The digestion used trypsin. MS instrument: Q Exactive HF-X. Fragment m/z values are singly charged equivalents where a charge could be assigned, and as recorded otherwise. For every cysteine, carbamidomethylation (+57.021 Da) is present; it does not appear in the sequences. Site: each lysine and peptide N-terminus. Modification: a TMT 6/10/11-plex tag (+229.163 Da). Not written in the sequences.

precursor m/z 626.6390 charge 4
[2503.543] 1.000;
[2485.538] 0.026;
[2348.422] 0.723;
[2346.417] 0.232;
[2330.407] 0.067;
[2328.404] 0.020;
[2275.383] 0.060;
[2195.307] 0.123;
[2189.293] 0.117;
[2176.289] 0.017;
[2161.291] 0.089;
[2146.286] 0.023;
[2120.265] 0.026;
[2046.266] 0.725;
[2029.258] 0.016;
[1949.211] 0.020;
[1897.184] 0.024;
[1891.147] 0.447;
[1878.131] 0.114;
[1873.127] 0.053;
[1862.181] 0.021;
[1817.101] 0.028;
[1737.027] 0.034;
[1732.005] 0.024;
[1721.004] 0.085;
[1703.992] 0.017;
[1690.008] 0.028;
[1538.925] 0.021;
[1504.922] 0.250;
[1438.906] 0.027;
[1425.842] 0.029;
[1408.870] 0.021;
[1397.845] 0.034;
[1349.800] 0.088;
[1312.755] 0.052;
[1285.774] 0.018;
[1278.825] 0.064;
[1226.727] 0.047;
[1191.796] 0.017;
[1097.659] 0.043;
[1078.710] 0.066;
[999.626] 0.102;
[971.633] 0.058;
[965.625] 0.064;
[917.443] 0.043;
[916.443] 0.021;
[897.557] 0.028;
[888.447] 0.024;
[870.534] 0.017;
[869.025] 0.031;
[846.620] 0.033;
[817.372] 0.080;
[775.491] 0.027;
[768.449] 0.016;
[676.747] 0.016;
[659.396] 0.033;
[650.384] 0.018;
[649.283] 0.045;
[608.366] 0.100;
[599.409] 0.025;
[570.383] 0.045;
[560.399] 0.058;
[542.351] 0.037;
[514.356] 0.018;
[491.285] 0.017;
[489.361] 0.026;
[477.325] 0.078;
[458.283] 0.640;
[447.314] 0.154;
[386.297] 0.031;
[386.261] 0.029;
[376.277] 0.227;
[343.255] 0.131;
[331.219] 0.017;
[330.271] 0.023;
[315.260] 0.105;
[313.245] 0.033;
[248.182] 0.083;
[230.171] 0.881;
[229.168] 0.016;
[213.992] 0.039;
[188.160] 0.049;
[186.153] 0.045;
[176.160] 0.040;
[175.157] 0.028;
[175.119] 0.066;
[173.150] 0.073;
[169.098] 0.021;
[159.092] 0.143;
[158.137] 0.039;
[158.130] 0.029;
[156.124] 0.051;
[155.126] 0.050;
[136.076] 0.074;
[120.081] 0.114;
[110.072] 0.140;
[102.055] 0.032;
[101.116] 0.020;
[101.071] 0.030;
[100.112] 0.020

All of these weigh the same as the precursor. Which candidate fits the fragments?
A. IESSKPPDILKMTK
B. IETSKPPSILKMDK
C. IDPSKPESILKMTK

Answer: C
Matched b and y ion counts: 11 for A, 3 for B and 18 for C.

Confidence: confident, 99%
Peaks accounted for: imm(E) 102.055; cleaved tag 230.171; a1 315.260; b1 343.255; y1 376.277; b2 458.283; y2 477.325; int(PSK) 542.351; y3 608.366; int(PSKPE) 768.449; y4 965.625; a5 971.633; b5 999.626; y5 1078.710; y6 1191.796; y7 1278.825; b8 1312.755; a9 1397.845; b9 1425.842; y9 1504.922; b10 1538.925; y10 1862.181; y11 1949.211; y12 2046.266; y13 2161.291; parent 2503.543